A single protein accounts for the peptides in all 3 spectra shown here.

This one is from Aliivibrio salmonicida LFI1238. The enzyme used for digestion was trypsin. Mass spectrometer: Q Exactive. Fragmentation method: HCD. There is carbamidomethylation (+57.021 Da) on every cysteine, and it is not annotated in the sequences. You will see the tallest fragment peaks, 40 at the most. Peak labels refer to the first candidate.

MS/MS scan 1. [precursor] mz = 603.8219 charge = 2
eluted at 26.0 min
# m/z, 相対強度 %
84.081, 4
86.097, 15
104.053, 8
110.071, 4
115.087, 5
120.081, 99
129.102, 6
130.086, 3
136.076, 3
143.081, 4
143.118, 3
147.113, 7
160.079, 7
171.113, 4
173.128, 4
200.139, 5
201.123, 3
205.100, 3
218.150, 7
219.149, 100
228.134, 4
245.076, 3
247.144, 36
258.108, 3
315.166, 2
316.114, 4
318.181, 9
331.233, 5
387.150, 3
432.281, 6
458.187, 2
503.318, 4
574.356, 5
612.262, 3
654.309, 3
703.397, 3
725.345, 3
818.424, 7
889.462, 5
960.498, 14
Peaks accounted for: 219.149 a2, 120.081 imm. F, 247.144 b2, 86.097 imm. L/I, 960.498 y10, 318.181 b3, 218.150 y2, 147.113 y1, 818.424 y8, 432.281 y4, 129.102 y1-H2O, 115.087 AA-CO internal, 889.462 y9, 574.356 y6, 331.233 y3, 200.139 y2-H2O, 143.081 AA internal, 503.318 y5, 171.113 VA internal, 316.114 ADE internal, 84.081 imm. K-NH3, 703.397 y7, 143.118 VA-CO internal, 387.150 AADE internal, 258.108 AAD internal, 130.086 y1-NH3, 201.123 y2-NH3, 245.076 DE internal
Peptide call: FVAADEAATLAK (99%)

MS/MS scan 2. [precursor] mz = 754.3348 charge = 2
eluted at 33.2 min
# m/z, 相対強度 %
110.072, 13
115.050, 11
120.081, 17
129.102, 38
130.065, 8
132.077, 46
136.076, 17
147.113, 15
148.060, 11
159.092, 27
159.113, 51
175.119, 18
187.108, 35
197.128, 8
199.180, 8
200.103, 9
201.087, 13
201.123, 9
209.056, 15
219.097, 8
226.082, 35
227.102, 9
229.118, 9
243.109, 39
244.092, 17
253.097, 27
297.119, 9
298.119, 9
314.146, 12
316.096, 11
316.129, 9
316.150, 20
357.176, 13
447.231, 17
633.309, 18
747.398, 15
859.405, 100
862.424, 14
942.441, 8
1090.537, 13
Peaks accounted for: 859.405 y7, 159.113 a2, 187.108 b2, 159.092 imm. W, 316.150 b3, 633.309 y5, 175.119 y1, 447.231 y4, 942.441 y8-CH4SO
Peptide call: SVEWM[Oxidation]PEWGQSR (99%)
Probably mixed in: NQAEIDQIM[Oxidation]IDLDGTENKAK [z=3] - 147.113 y1, 243.109 b2, 314.146 b3, 747.398 y7, 862.424 y8, 1090.537 y10

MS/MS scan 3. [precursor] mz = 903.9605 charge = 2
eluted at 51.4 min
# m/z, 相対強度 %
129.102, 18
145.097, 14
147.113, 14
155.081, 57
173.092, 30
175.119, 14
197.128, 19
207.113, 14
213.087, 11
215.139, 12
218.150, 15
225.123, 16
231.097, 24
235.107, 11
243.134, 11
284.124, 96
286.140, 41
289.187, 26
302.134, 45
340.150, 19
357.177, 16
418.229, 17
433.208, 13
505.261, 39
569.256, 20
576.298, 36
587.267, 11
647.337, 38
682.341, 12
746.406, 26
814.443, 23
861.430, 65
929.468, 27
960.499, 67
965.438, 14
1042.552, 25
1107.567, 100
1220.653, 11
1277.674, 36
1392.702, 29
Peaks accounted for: 1107.567 y11, 284.124 b3-H2O, 960.499 y10, 861.430 y9, 155.081 b2-H2O, 302.134 b3, 286.140 LDG internal, 505.261 y5, 647.337 y7, 576.298 y6, 1277.674 y13, 173.092 b2, 1392.702 y14, 746.406 y8, 289.187 y3, 231.097 TE internal, 569.256 b6-H2O, 129.102 y1-H2O, 418.229 y4, 225.123 EL-H2O internal, 357.177 DVAA internal, 218.150 y2, 147.113 y1, 145.097 a2, 433.208 DGLF internal, 682.341 b7-H2O, 215.139 EL-CO internal, 1220.653 y12, 213.087 TE-H2O internal, 587.267 b6, 243.134 EL internal
Peptide call: ATELDGLFVDVAASEAAK (99%)

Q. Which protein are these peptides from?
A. Isoleucine--tRNA ligase (ileS, B6EMY6).

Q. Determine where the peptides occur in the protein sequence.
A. FVAADEAATLAK (214-225), SVEWMPEWGQSR (448-459), ATELDGLFVDVAASEAAK (897-914).

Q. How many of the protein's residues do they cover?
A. 42 of the 952 residues, or 4%.